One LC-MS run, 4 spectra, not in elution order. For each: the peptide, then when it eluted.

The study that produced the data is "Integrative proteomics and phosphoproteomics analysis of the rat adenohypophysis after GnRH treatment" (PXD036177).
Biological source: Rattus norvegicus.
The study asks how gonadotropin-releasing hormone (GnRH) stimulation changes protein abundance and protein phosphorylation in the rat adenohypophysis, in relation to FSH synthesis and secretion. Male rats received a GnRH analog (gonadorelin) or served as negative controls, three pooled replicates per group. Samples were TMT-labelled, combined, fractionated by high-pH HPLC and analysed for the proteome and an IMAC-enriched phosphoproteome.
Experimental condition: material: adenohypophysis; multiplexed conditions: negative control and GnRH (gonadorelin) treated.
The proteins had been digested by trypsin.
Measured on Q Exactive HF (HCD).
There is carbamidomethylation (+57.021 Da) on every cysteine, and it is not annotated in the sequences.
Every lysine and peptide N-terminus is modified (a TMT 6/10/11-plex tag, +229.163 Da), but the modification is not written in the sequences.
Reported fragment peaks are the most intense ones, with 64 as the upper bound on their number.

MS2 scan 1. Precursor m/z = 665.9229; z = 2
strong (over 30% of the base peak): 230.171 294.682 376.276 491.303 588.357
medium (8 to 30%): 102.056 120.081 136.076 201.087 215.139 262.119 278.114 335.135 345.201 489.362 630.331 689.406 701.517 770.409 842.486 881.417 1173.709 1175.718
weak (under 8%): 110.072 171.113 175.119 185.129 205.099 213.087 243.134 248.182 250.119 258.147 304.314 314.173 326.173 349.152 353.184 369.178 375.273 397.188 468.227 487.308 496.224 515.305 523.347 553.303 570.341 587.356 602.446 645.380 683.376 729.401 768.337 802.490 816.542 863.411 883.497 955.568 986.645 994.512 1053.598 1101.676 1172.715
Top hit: N[+0.9840]GLDVLLK
Confidence: 0.99
Fragment matches:
- y1+ +K, 376.28
- y2+ +L, 489.36
- y3+ +L, 602.45
- y4+ +V, 701.52
- y5+ +D, 816.54
- y7+ +GL, 986.65
- b1+ +N[+0.9840], 345.20
- b3+ +GL, 515.31
- b4+ +D, 630.33
- b5+ +V, 729.40
- b6+ +L, 842.49
- b7+ +L, 955.57
- a3+, 487.31
- tag ion, 230.17
tR = 47.3 min

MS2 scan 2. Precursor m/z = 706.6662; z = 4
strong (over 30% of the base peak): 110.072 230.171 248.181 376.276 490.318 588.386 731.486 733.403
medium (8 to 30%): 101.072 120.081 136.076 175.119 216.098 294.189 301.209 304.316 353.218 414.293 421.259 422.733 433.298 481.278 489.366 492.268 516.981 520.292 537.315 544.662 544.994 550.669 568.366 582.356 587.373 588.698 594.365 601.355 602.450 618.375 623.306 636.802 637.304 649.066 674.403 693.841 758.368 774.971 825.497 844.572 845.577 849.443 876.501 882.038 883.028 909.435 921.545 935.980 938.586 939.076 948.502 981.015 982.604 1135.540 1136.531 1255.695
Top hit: ALPGHLKPFETLLSQN[+0.9840]QGGK
Confidence: 0.95
Fragment matches:
- y1+ +K, 376.28
- y2+ +G, 433.30
- y3+ +G, 490.32
- y4+ +Q, 618.38
- y5+ +N[+0.9840], 733.40
- y7+ +SQ, 948.50
- b1+ +A, 301.21
- b2+ +L, 414.29
- b4+ +PG, 568.37
- b5++ +H, 353.22
- b7++ +LK, 588.39
- b10++ +PFE, 774.97
- b10+++, 516.98
- b11++ +T, 825.50
- b11+++, 550.67
- b12++ +L, 882.04
- b13++ +L, 938.59
- y4-NH3+, 601.36
- int SQ, 216.10
- Q immonium, 101.07
- H immonium, 110.07
- F immonium, 120.08
- tag ion, 230.17
tR = 46.2 min

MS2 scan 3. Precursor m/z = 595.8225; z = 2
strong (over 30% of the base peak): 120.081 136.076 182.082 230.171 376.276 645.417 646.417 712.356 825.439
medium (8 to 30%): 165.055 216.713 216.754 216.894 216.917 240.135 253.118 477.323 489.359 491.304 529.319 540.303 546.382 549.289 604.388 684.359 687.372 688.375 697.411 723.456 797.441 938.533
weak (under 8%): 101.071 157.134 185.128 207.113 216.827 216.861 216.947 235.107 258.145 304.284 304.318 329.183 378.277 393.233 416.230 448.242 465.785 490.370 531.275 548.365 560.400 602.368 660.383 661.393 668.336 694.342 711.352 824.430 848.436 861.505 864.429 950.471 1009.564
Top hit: MSTYLLAY
Confidence: 0.99
Fragment matches:
- y1+ +Y, 182.08
- y2+ +A, 253.12
- b2+ +MS, 448.24
- b3+ +T, 549.29
- b4+ +Y, 712.36
- b5+ +L, 825.44
- b6+ +L, 938.53
- b7+ +A, 1009.56
- y2-H2O+, 235.11
- b3-H2O+, 531.28
- b4-H2O+, 694.34
- a4+, 684.36
- a5+, 797.44
- Y immonium, 136.08
- tag ion, 230.17
tR = 49.9 min

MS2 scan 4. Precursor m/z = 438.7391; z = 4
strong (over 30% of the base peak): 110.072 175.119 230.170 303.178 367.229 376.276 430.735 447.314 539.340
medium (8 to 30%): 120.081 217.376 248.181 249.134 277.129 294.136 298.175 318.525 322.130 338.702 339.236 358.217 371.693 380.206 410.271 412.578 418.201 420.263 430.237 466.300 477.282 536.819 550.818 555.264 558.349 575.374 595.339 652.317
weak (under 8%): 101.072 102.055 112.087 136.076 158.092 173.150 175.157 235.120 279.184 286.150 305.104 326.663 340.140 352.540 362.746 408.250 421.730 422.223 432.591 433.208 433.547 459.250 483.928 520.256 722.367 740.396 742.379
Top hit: KHDNFPHN[+0.9840]QR
Confidence: 0.98
Fragment matches:
- y1+ +R, 175.12
- y2+ +Q, 303.18
- y3+ +N[+0.9840], 418.20
- y4+ +H, 555.26
- y5+ +P, 652.32
- y5++, 326.66
- b2++ +KH, 362.75
- b3++ +D, 420.26
- b4++ +N, 477.28
- b4+++, 318.53
- b5++ +F, 550.82
- b8+++ +PHN[+0.9840], 483.93
- y1-NH3+, 158.09
- y2-NH3+, 286.15
- Q immonium, 101.07
- H immonium, 110.07
- R-NH3 immonium, 112.09
- F immonium, 120.08
- tag ion, 230.17
tR = 10.0 min